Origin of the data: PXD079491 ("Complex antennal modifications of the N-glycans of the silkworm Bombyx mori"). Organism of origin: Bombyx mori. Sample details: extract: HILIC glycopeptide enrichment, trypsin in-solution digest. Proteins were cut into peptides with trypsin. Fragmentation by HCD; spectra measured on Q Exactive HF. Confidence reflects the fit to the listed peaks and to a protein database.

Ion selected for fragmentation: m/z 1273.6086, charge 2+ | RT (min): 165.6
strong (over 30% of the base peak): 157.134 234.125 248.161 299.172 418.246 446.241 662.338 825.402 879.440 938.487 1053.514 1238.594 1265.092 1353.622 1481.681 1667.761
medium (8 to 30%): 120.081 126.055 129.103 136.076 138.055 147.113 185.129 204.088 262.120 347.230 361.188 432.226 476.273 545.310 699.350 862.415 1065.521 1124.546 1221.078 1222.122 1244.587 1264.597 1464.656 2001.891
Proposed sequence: AINFVGNYWQDNADLYGEEVTK
Assignment confidence: 0.99
Error: +10.4 ppm; Intensity explained: 89%; Bonds covered: 17 of 21; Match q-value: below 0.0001; Residues the ladder does not order: A1-I2, G6-Y8, G17-E18
Annotation: 120.081 is F immonium, 129.103 is y1-H2O, 136.076 is Y immonium, 147.113 is y1, 157.134 is a2, 185.129 is b2, 234.125 is int. NF-CO, 248.161 is y2, 262.120 is int. NF, 299.172 is b3, 347.230 is y3, 361.188 is int. NFV, 418.246 is a4, 446.241 is b4, 476.273 is y4, 545.310 is b5, 662.338 is y6, 699.350 is b7-NH3, 825.402 is y7, 862.415 is b8-NH3, 879.440 is b8, 938.487 is y8, 1053.514 is y9, 1065.521 is b9, 1124.546 is y10, 1238.594 is y11, 1264.597 is precursor-H2O^2+, 1265.092 is precursor-NH3^2+, 1353.622 is y12, 1464.656 is y13-NH3, 1481.681 is y13, 1667.761 is y14, 2001.891 is y17